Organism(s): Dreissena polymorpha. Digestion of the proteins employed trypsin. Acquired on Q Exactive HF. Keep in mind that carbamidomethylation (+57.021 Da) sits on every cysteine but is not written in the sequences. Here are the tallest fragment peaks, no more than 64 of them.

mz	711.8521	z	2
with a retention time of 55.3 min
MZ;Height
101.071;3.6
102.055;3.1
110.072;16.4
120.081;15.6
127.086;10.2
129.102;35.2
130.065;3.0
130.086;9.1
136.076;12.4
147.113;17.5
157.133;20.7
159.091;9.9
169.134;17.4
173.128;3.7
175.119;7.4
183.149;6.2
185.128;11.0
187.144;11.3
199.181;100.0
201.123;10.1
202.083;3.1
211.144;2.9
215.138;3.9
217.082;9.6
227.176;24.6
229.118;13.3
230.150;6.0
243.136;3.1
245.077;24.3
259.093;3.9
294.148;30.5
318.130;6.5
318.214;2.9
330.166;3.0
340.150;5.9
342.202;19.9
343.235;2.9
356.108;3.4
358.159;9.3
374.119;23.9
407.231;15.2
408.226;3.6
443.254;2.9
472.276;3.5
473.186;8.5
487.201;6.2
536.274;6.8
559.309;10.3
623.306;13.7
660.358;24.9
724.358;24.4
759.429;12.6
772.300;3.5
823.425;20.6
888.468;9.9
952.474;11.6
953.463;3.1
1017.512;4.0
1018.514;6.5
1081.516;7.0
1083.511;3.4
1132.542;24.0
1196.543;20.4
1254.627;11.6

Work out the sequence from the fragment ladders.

At charge 2+, a precursor m/z of 711.8521 gives a neutral mass of 1421.690 Da.

y series, C-terminal residue first, counted from water plus a proton (19.018):
y1 147.113: +128.095 = K
y2 294.148: +147.035 = M(+15.99)
y3 407.231: +113.083 = L/I
y4 536.274: +129.043 = E
y5 623.306: +87.032 = S
y6 724.358: +101.052 = T
y7 823.425: +99.067 = V
y8 952.474: +129.049 = E
y9 1081.516: +129.042 = E
y10 1196.543: +115.027 = D
The last y ion falls 226.15 short of MH+, which corresponds to maybe L/I + L/I

b series, read from the N-terminus, starting from a proton (1.007):
b2 227.176: +226.169 = maybe L/I + L/I
b3 342.202: +115.026 = D

These steps get as far as <gap 226.169>DEEVTSELM[+15.9949]K, leaving the gaps open. Mass does not tell L from I, so L stands for either.

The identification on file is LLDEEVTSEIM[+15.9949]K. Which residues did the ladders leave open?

226.169 = LL (calculated 226.168)
Whole peptide: calculated 1421.696 Da, measured 1421.690.

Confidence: 0.99
Peaks accounted for:
y1 +K	147.11
y2 +M[+15.9949]	294.15
y3 +I	407.23
y4 +E	536.27
y5 +S	623.31
y6 +T	724.36
y7 +V	823.43
y8 +E	952.47
y9 +E	1081.52
y10 +D	1196.54
b2 +LL	227.18
b3 +D	342.20
y1-18	129.10
y1-17	130.09
y2-64	230.15
y3-64	343.24
y4-64	472.28
y5-64	559.31
y6-64	660.36
y7-64	759.43
y8-64	888.47
y9-64	1017.51
y10-64	1132.54
a2	199.18
VT-28 internal	173.13
VT internal	201.12
EI-28 internal	215.14
SE internal	217.08
LD internal	229.12
EI internal	243.14
DE internal	245.08
EE internal	259.09
TSE internal	318.13
EVT internal	330.17
LDE-18 internal	340.15
DEE-18 internal	356.11
LDE internal	358.16
DEE internal	374.12
DEEV internal	473.19
LDEE internal	487.20
E immonium	102.06